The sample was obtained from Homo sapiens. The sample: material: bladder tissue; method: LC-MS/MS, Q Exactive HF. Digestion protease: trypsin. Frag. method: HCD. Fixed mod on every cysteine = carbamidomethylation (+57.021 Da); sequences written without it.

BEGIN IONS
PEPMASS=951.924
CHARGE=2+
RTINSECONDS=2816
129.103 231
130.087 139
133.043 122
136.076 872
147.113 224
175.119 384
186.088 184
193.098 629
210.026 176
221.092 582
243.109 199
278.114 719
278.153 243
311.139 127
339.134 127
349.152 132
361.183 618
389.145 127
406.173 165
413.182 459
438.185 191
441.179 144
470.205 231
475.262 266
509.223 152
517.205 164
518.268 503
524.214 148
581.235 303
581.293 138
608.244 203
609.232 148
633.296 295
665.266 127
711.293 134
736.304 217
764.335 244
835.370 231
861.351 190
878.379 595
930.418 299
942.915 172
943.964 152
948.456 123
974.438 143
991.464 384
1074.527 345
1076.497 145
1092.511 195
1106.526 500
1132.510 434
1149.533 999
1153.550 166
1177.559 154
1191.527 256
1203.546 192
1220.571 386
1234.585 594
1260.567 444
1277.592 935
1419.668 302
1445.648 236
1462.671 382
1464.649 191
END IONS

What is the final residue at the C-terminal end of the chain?
Arginine, written R.

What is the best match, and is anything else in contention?
GYGYGQGAGTLNMDR[Deamidated]GER
Probability: 0.99
Could also be: -

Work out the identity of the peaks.
y1 (175.119) | y3 (361.183) | y4 (518.268) | y5 (633.296) | y6 (764.335) | y7 (878.379) | y8 (991.464) | y9 (1092.511) | y10 (1149.533) | y11 (1220.571) | y12 (1277.592) | y14 (1462.671) | b2 (221.092) | b3 (278.114) | b4 (441.179) | y7-NH3 (861.351) | y8-NH3 (974.438) | y10-NH3 (1132.510) | y11-NH3 (1203.546) | y12-NH3 (1260.567) | y14-NH3 (1445.648) | b6-H2O (608.244) | b6-NH3 (609.232) | b7-H2O (665.266) | b8-H2O (736.304) | a2 (193.098) | a4 (413.182) | precursor-H2O 2+ (942.915) | int GQ (186.088) | int GQG (243.109) | int YGQ (349.152) | int GYGQ (406.173) | Imm-Y (136.076)

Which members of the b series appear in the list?
b2, b3 and b4.

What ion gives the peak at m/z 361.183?
The peak at m/z 361.183 belongs to y3, i.e. the last 3 residues (GER), charge 1+.

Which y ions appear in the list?
y1, y3, y4, y5, y6, y7, y8, y9, y10, y11, y12 and y14.

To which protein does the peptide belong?
Cysteine and glycine-rich protein 2 (CSRP2, Q16527), residues 70 to 87.